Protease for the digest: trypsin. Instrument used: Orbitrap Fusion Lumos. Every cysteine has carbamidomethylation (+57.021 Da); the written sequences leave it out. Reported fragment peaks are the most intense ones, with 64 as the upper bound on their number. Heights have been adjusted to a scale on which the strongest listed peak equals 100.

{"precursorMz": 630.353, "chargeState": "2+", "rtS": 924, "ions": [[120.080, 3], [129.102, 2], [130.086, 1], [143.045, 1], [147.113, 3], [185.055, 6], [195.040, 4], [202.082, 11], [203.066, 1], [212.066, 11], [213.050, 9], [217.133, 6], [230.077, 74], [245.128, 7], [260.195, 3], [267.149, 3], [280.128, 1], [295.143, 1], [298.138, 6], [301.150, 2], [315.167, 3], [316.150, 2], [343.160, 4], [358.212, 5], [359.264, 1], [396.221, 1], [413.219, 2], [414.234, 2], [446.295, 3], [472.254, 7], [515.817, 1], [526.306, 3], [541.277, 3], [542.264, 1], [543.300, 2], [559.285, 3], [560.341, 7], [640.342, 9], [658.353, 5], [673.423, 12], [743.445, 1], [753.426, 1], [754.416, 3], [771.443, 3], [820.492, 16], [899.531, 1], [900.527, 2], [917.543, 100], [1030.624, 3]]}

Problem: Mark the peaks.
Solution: 917.543 y8 | 230.077 b2 | 820.492 y7 | 673.423 y6 | 212.066 b2-H2O | 202.082 a2 | 213.050 b2-NH3 | 560.341 y5 | 245.128 PF internal | 472.254 NLPF internal | 217.133 PF-CO internal | 658.353 PFLNSV internal | 358.212 LPF internal | 343.160 b3 | 147.113 y1 | 260.195 y2 | 446.295 y4 | 1030.624 y9 | 315.167 a3 | 559.285 PFLNS internal | 120.080 imm(F) | 414.234 LNSV internal | 301.150 NSV internal | 129.102 y1-H2O | 899.531 y8-H2O | 130.086 y1-NH3 | 359.264 y3 | 515.817 y9++

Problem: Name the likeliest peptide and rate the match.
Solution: DNLPFLNSVLK
Estimated probability: 99%

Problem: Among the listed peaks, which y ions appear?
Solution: y1, y2, y3, y4, y5, y6, y7, y8 and y9.

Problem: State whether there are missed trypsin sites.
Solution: No missed cleavages.

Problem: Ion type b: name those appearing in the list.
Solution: b2 and b3.

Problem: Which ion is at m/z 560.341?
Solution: That's y5 at m/z 560.341, in other words the last 5 residues (NSVLK), charge 1+.